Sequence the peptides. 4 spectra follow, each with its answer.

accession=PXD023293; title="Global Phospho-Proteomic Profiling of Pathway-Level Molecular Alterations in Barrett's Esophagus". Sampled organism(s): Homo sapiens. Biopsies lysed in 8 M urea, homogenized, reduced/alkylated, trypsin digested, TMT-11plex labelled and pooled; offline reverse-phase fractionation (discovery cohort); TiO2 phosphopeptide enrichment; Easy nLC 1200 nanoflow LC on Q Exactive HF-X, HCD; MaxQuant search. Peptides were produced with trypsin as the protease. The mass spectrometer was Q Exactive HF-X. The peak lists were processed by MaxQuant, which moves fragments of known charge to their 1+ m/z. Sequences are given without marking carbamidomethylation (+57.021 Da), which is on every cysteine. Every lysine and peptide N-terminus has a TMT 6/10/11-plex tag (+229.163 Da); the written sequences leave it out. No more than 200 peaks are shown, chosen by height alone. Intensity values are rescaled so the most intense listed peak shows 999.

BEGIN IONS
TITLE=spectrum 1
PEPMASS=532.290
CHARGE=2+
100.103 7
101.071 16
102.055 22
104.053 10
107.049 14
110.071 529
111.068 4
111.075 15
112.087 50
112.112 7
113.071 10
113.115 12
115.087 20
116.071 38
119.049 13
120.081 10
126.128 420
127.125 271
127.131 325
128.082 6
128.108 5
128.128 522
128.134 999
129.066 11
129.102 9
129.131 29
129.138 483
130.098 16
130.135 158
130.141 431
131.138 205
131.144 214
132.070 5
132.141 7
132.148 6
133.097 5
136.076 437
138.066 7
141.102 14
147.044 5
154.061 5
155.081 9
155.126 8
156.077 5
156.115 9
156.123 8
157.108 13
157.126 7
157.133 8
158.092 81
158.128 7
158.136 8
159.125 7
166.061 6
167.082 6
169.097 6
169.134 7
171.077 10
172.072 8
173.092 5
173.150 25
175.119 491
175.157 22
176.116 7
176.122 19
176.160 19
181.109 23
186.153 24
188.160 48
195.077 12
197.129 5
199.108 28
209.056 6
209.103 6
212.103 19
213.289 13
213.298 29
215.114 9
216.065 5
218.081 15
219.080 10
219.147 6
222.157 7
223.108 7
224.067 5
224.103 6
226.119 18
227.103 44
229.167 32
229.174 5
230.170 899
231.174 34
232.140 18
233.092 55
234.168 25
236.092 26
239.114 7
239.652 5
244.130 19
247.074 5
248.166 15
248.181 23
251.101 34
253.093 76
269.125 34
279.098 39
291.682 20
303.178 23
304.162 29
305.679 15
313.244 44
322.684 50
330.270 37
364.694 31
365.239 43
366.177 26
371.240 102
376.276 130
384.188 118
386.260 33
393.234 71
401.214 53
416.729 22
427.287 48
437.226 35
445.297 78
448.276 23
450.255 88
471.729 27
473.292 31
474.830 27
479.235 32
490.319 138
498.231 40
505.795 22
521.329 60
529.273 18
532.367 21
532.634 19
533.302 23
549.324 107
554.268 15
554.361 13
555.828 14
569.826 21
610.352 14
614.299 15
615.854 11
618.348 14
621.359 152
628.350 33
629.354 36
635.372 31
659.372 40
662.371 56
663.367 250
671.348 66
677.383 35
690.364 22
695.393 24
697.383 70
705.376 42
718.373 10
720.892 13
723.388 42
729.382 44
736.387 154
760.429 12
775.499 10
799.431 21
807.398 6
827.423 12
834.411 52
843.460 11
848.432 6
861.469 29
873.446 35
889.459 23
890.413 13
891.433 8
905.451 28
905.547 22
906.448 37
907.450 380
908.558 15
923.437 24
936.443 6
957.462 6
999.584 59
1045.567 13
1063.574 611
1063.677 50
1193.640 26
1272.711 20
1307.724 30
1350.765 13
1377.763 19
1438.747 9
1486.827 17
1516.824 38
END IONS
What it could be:
1) YGVNPER, probability 0.98
Formula: C44[13C]4H75N12[15N]O14
Intensity explained: 62%
Precursor neutral mass: 1062.565 Da
Fragment assignments: Imm-E = 102.055, Imm-R-NH3 = 112.087, reporter ion = 126.128, reporter ion = 127.125, reporter ion = 127.131, reporter ion = 128.128, reporter ion = 128.134, reporter ion = 129.131, reporter ion = 129.138, reporter ion = 130.135, reporter ion = 130.141, reporter ion = 131.138, reporter ion = 131.144, reporter ion isotope = 132.141, reporter ion isotope = 132.148, Imm-Y = 136.076, y1-H2O = 157.108, y1-NH3 = 158.092, y1 = 175.119, y1 isotope = 176.122, cleaved tag = 230.170, cleaved tag isotope = 231.174, y2 = 304.162, a1 = 365.239, y3-NH3 = 384.188, b1 = 393.234, y3 = 401.214, b2 = 450.255, y4-NH3 = 498.231, a3 = 521.329, b3 = 549.324, a4 = 635.372, b4 = 663.367, y6 = 671.348, a6 = 861.469, b6 = 889.459, precursor = 1063.574

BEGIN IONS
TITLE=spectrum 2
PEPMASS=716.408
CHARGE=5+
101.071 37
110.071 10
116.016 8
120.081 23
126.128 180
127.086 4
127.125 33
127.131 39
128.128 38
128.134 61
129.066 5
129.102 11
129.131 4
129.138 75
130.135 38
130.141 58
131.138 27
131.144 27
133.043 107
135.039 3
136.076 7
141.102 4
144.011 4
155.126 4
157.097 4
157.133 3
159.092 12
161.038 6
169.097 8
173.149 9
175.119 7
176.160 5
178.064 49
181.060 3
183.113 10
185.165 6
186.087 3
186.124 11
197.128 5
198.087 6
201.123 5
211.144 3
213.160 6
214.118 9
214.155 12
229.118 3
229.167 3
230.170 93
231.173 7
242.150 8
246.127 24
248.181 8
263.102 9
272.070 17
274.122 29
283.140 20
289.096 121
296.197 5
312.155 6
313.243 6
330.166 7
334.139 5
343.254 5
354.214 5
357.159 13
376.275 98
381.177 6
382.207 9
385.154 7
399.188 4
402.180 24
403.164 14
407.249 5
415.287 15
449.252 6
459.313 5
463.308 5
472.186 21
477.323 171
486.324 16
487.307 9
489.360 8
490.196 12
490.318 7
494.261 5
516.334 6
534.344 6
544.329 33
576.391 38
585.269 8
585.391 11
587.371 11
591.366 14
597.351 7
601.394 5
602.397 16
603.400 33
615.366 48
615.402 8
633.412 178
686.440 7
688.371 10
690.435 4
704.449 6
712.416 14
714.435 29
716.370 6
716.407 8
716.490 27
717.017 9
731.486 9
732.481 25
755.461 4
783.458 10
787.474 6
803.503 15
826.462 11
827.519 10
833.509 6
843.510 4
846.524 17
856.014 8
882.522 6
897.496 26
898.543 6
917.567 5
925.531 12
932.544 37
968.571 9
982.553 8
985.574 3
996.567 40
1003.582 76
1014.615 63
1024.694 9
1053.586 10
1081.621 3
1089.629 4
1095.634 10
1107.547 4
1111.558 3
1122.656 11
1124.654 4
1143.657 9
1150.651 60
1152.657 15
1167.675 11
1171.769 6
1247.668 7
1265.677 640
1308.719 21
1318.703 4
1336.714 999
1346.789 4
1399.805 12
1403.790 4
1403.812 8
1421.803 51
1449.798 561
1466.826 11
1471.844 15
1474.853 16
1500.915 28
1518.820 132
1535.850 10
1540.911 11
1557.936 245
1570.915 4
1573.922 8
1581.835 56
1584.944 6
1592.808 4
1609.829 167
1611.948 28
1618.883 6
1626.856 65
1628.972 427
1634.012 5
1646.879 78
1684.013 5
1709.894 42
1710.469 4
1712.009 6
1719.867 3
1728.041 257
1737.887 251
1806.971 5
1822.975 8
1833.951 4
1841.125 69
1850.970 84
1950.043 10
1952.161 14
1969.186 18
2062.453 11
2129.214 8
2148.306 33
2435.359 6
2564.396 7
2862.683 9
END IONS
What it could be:
1) SKEEAFDAICQLVAGKEPANVGVTK, probability 0.99
Formula: C147[13C]16H269N35[15N]4O47S
Intensity explained: 83%
Precursor neutral mass: 3577.004 Da
Fragment assignments: Imm-Q = 101.071, Imm-F = 120.081, reporter ion = 126.128, reporter ion = 127.125, reporter ion = 127.131, reporter ion = 128.128, reporter ion = 128.134, internal-AG = 129.066, internal-VG-CO = 129.102, reporter ion = 129.131, reporter ion = 129.138, reporter ion = 130.135, reporter ion = 130.141, reporter ion = 131.138, reporter ion = 131.144, Imm-C(cam) = 133.043, internal-PA-CO = 141.102, internal-VG = 157.097, internal-PA = 169.097, internal-VT-H2O = 183.113, internal-LV-CO = 185.165, internal-AN = 186.087, internal-NV-CO = 186.124, internal-VT = 201.123, internal-LV = 213.160, internal-NV = 214.118, internal-QL-CO = 214.155, cleaved tag = 230.170, cleaved tag isotope = 231.173, internal-QL = 242.150, internal-IC-CO = 246.127, internal-FD = 263.102, internal-IC = 274.122, internal-PAN = 283.140, internal-CQ = 289.096, internal-AFD = 334.139, y1 = 376.275, internal-PANV = 382.207, internal-ICQ = 402.180, internal-GK = 415.287, y2-H2O = 459.313, y2 = 477.323, internal-AGK = 486.324, internal-KE = 487.307, internal-GKE = 544.329, y3 = 576.391, internal-VAGK = 585.391, internal-AGKE = 615.366, y4-H2O = 615.402, y4 = 633.412, precursor 5+ = 716.407, y5 = 732.481, b3 = 803.503, y6 = 846.524, y13-NH3 2+ = 856.014, y7 = 917.567, b4 = 932.544, b5-H2O = 985.574, b5 = 1003.582, y8 = 1014.615, a6 = 1122.656, y9 = 1143.657, b6 = 1150.651, b7-H2O = 1247.668, b7 = 1265.677, a8 = 1308.719, b8-H2O = 1318.703, b8 = 1336.714, a9 = 1421.803, b9 = 1449.798, y10 = 1500.915, y11-NH3 = 1540.911, y11 = 1557.936, a10 = 1581.835, b10-NH3 = 1592.808, b10 = 1609.829, y12-NH3 = 1611.948, y12 = 1628.972, a11 = 1709.894, b11-H2O = 1719.867, y13 = 1728.041, b11 = 1737.887, a12 = 1822.975, b12-NH3 = 1833.951, y14 = 1841.125, b12 = 1850.970, b13 = 1950.043, y15-NH3 = 1952.161, y15 = 1969.186, y16 = 2129.214, b16 = 2435.359, b17 = 2564.396

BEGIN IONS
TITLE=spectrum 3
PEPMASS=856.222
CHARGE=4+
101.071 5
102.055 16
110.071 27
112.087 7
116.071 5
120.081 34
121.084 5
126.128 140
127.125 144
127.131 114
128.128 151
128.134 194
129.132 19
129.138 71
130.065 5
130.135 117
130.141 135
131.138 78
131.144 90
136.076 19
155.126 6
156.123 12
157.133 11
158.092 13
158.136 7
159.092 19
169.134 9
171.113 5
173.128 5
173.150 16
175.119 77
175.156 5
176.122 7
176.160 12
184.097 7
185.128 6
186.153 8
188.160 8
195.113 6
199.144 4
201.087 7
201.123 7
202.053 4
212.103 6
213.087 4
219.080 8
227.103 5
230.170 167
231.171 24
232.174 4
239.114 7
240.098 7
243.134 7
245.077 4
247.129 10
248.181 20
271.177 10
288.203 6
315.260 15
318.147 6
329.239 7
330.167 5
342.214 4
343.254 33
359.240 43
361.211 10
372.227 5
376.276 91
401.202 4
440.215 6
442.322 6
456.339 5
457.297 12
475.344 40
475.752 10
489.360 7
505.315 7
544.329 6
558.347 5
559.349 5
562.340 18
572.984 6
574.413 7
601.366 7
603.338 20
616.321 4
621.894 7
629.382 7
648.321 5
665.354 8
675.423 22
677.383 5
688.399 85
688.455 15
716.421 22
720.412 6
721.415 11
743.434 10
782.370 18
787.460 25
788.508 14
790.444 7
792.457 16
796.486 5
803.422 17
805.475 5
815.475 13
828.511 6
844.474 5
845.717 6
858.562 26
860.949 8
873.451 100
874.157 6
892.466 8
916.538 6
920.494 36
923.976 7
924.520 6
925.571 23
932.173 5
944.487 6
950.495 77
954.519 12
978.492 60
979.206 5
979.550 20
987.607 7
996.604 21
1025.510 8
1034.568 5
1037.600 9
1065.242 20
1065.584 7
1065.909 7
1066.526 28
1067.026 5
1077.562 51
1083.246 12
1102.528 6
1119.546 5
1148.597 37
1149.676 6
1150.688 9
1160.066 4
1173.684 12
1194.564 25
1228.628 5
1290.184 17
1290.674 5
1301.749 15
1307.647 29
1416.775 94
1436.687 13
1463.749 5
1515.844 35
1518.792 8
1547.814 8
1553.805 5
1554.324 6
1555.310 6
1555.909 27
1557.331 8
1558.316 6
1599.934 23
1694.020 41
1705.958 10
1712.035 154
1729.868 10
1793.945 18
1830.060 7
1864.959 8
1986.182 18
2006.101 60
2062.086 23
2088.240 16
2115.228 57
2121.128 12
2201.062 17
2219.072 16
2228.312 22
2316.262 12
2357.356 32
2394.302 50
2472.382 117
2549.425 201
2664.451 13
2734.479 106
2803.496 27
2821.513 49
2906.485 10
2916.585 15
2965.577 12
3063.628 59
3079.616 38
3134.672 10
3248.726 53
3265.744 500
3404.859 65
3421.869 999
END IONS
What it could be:
1) LNTAEDAKDVIKEIEDFDSLEALR, probability 0.99
Formula: C142[13C]12H252N33[15N]3O50
Intensity explained: 63%
Precursor neutral mass: 3420.859 Da
Fragment assignments: Imm-E = 102.055, Imm-R-NH3 = 112.087, Imm-F = 120.081, Imm-F isotope = 121.084, reporter ion = 126.128, reporter ion = 127.125, reporter ion = 127.131, reporter ion = 128.128, reporter ion = 128.134, reporter ion = 129.132, reporter ion = 129.138, reporter ion = 130.135, reporter ion = 130.141, reporter ion = 131.138, reporter ion = 131.144, y1-NH3 = 158.092, y1 = 175.119, y1 isotope = 176.122, cleaved tag = 230.170, cleaved tag isotope = 231.171, cleaved tag 2nd isotope = 232.174, y2-NH3 = 271.177, y2 = 288.203, a1 = 315.260, internal-SLE = 330.167, y3-NH3 = 342.214, b1 = 343.254, y3 = 359.240, internal-SLEA = 401.202, b2 = 457.297, y8 2+ = 475.752, internal-DAK = 544.329, b3 = 558.347, y5 = 601.366, b4 = 629.382, y6 = 688.399, y7 = 803.422, b6 = 873.451, b7 = 944.487, y8 = 950.495, y10 = 1194.564, b8 = 1301.749, y11 = 1307.647, b9 = 1416.775, y12 = 1436.687, b10 = 1515.844, y13 = 1793.945, b12 = 1986.182, y15 = 2006.101, b13 = 2115.228, y16 = 2121.128, b14 = 2228.312, b15 = 2357.356, b16 = 2472.382, y18 = 2549.425, y19 = 2664.451, b18 = 2734.479, b19-H2O = 2803.496, b19 = 2821.513, b20-H2O = 2916.585, y22 = 2965.577, b21 = 3063.628, y23 = 3079.616, b22 = 3134.672, precursor = 3421.869

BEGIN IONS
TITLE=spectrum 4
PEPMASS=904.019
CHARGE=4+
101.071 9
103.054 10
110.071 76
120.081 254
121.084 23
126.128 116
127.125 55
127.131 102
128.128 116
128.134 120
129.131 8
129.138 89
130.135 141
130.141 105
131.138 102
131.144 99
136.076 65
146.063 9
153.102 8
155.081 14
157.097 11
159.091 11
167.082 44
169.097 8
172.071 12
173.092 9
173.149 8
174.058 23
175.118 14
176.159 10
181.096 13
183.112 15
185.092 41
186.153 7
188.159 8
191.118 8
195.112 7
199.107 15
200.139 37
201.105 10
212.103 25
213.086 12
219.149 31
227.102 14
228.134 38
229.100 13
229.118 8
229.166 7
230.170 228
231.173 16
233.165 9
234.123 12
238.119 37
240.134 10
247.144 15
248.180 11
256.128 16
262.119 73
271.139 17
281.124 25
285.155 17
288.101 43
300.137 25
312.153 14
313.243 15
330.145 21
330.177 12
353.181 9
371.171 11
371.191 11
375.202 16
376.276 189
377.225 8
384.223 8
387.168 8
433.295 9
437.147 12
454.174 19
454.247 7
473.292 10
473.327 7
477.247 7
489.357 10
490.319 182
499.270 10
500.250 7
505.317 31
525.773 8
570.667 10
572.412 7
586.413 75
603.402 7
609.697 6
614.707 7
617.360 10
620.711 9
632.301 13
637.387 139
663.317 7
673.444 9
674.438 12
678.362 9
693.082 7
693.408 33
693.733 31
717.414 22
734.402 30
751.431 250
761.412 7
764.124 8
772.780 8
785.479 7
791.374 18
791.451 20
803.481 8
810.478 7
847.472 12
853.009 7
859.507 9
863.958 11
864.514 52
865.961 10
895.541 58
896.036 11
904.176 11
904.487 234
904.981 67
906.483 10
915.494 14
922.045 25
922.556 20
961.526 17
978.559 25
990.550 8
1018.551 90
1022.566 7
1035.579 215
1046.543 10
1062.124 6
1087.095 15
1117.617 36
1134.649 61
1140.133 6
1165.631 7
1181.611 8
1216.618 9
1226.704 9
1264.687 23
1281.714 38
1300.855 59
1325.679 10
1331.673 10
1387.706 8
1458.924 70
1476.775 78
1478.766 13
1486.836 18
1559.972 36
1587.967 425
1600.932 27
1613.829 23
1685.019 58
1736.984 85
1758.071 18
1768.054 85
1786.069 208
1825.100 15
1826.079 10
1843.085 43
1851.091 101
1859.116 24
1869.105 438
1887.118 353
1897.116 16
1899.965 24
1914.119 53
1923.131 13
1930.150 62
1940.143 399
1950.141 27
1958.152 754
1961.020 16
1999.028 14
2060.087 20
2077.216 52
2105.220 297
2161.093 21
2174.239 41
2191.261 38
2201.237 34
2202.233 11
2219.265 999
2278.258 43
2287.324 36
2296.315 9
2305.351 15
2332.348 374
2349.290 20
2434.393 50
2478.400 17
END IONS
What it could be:
1) KQKVEGTEPTTAFNLFVGNLNFNK, probability 0.99
Formula: C154[13C]16H270N36[15N]4O45
Intensity explained: 76%
Precursor neutral mass: 3612.047 Da
Fragment assignments: Imm-Q = 101.071, Imm-F = 120.081, Imm-F isotope = 121.084, reporter ion = 126.128, reporter ion = 127.125, reporter ion = 127.131, reporter ion = 128.128, reporter ion = 128.134, reporter ion = 129.131, reporter ion = 129.138, reporter ion = 130.135, reporter ion = 130.141, reporter ion = 131.138, reporter ion = 131.144, internal-TA-H2O = 155.081, internal-VG = 157.097, internal-GN = 172.071, internal-TA = 173.092, internal-PT-H2O = 181.096, internal-PT = 199.107, internal-NL-CO = 200.139, internal-FV-CO = 219.149, internal-EP = 227.102, internal-NL = 228.134, internal-VE = 229.118, cleaved tag = 230.170, cleaved tag isotope = 231.173, internal-FN-CO = 234.123, internal-FV = 247.144, internal-FN = 262.119, internal-VGN = 271.139, internal-GNL = 285.155, internal-PTTA = 371.191, internal-FNL = 375.202, y1 = 376.276, internal-VGNL = 384.223, y2-NH3 = 473.292, y2 = 490.319, b4 2+ = 586.413, internal-PTTAFN = 632.301, y3 = 637.387, y4-NH3 = 734.402, y4 = 751.431, b8-H2O 2+ = 785.479, y5 = 864.514, y6-NH3 = 961.526, y6 = 978.559, y7-NH3 = 1018.551, y7 = 1035.579, y8-NH3 = 1117.617, y8 = 1134.649, y9-NH3 = 1264.687, y9 = 1281.714, b5 = 1300.855, b7 = 1458.924, a8 = 1559.972, b8 = 1587.967, b9 = 1685.019, a10 = 1758.071, b10-H2O = 1768.054, b10 = 1786.069, a11 = 1859.116, b11-H2O = 1869.105, b11 = 1887.118, a12 = 1930.150, b12-H2O = 1940.143, b12 = 1958.152, a13 = 2077.216, b13 = 2105.220, a14 = 2191.261, b14-H2O = 2201.237, b14-H2O isotope = 2202.233, b14 = 2219.265, b15 = 2332.348